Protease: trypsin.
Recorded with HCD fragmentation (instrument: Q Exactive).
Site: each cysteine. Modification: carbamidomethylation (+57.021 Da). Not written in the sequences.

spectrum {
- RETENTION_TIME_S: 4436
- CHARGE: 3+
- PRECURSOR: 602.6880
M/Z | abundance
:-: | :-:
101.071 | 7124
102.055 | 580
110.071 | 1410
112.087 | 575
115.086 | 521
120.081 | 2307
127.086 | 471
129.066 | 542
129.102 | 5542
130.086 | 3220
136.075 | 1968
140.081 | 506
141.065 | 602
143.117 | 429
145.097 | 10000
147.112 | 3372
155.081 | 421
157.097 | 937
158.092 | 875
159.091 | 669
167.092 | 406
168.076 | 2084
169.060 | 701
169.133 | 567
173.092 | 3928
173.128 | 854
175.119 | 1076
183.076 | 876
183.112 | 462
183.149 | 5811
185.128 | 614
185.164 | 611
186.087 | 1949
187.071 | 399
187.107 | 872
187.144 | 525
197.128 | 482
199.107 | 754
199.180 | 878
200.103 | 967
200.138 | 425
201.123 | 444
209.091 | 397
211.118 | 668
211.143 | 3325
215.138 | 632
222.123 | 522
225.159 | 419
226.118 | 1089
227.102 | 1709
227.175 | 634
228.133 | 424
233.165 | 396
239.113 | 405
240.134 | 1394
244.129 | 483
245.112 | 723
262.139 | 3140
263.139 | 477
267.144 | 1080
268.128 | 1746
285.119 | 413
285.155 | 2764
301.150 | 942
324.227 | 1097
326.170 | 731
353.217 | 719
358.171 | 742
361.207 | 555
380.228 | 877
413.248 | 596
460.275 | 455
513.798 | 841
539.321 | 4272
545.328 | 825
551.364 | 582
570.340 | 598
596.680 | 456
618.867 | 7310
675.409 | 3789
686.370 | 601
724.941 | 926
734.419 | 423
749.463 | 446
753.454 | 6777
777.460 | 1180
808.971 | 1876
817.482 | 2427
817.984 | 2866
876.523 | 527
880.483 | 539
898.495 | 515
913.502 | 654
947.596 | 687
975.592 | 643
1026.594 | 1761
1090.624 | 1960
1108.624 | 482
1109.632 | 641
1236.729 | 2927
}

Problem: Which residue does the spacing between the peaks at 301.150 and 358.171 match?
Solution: The residue matching the gap of 57.021 is glycine (G), residue mass 57.021.

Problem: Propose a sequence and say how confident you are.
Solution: TAQGVLPILARPEVVDK - 0.99

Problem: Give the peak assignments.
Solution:
101.071: imm(Q)
102.055: imm(E)
112.087: imm(R-NH3)
129.102: y1-H2O
130.086: y1-NH3
145.097: a2
147.112: y1
155.081: b2-H2O
157.097: int GV
158.092: int QG-CO
173.092: b2
183.149: int LP-CO
185.128: int LA
186.087: int QG
199.107: int PE-CO
199.180: int IL-CO
200.103: int AQ
209.091: int PE-H2O
211.143: int LP
227.102: int PE
227.175: int IL
244.129: y2-H2O
245.112: y2-NH3
262.139: y2
285.155: int QGV
301.150: b3
324.227: int LPI
326.170: int PEV
358.171: b4
361.207: y3
460.275: y4
513.798: y9++
545.328: y15+++
551.364: int PILAR
570.340: y10++
596.680: parent-H2O+++
618.867: y11++
675.409: y12++
686.370: y6
724.941: y13++
753.454: y14++
808.971: y15-NH3++
817.482: y15++
817.984: y15++ 13C
876.523: b9-NH3
913.502: y8
1026.594: y9
1236.729: y11